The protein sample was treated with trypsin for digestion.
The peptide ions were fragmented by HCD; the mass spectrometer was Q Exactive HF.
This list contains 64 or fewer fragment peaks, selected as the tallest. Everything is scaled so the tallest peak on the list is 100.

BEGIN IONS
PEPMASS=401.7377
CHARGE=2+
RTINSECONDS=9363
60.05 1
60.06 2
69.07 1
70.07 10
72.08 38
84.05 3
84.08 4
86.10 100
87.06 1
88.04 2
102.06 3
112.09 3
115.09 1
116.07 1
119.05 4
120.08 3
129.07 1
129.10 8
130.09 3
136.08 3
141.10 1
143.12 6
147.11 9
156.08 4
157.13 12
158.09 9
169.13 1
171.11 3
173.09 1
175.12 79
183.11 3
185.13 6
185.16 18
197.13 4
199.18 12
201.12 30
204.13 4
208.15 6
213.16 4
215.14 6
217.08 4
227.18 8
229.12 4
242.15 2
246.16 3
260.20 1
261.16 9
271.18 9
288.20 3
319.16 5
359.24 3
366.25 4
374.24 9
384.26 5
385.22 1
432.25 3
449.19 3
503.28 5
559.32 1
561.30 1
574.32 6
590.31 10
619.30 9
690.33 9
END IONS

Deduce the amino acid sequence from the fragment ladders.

The precursor appears at m/z 401.7377 with charge 2+; its neutral mass is 801.461 Da.

The y ions, taken from the C-terminus, build up from water plus a proton (19.018):
y1 147.11: +128.09 = K
y2 204.13: +57.02 = G
y3 261.16: +57.03 = G
y4 374.24: +113.08 = L/I
y5 503.28: +129.04 = E
y6 590.31: +87.03 = S
From the final y ion to the full peptide (MH+): 212.16 = possibly L/I + V (order not shown)

That gives [212.16]SELGGK; these steps do not settle the rest. L is written for L/I.

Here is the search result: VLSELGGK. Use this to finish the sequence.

VL weighs 212.152, for the gap of 212.16.
Whole peptide: calculated 801.460 Da, measured 801.461.

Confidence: near certain
Assigned peaks:
S immonium	60.05
V immonium	72.08
E-H2O immonium	84.05
K-NH3 immonium	84.08
L/I immonium	86.10
E immonium	102.06
y1-H2O	129.10
y1-NH3	130.09
y1	147.11
a2	185.16
y2	204.13
b2	213.16
y3	261.16
y4	374.24
y5	503.28
y6	590.31
Probably co-isolated: IAGLC[Carbamidomethyl]NR (2+, m/z 402.22): y1 175.12, b2 185.13, b3 242.15, y3 449.19, y5 619.30, y6 690.33